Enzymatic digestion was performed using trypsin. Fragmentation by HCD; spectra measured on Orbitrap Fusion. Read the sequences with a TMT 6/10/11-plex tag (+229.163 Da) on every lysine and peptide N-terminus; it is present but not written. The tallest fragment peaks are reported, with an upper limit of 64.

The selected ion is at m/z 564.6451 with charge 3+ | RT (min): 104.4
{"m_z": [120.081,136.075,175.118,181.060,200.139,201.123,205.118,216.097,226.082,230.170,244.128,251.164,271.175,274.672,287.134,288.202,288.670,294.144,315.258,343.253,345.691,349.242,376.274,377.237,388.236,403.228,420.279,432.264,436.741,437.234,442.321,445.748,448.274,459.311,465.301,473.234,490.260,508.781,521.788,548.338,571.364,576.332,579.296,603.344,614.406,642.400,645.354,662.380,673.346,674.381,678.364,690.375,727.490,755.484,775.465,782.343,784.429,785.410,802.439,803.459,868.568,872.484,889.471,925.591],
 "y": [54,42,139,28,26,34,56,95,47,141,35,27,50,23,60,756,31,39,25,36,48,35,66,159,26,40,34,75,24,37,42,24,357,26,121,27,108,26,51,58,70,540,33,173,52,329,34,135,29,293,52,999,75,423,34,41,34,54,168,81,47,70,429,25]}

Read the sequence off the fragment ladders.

The neutral mass of the precursor (m/z 564.6451, 3+) is 1690.913 Da.

y series, C-terminal end first, starting from the mass of water plus a proton (19.018):
y1 175.118: +156.100 = R
y2 288.202: +113.084 = L/I
y3 403.228: +115.026 = D
y4 490.260: +87.032 = S
y5 603.344: +113.084 = L/I
y6 674.381: +71.037 = A
y7 802.439: +128.058 = Q
y8 889.471: +87.032 = S
MH+ exceeds the last y ion by 802.45, corresponding to a gap that this step does not resolve

The b series is read from the N-terminus and starts from a proton (1.007):
b1 377.237: +376.230 = F with the terminal +229.16
b2 448.274: +71.037 = A
b3 576.332: +128.058 = Q
b4 690.375: +114.043 = N
b5 803.459: +113.084 = L/I

The matched sequence, FAQNISQALSDIR, has a theoretical mass of 1690.921 Da. The mass differences alone cannot distinguish L from I.

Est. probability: 0.99
Interpreted peaks: y1+ (175.118), y2+ (288.202), y3+ (403.228), y4+ (490.260), y5+ (603.344), y6+ (674.381), y7+ (802.439), y8+ (889.471), b1+ (377.237), b2+ (448.274), b3+ (576.332), b4+ (690.375), b5+ (803.459), y2-NH3+ (271.175), y4-NH3+ (473.234), y7-H2O+ (784.429), y7-NH3+ (785.410), b4-NH3+ (673.346), b6-H2O+ (872.484), a1+ (349.242), a2+ (420.279), a3+ (548.338), a4+ (662.380), a5+ (775.465), int IS (201.123), int SQ (216.097), int SQA (287.134), F immonium (120.081), cleaved tag (230.170)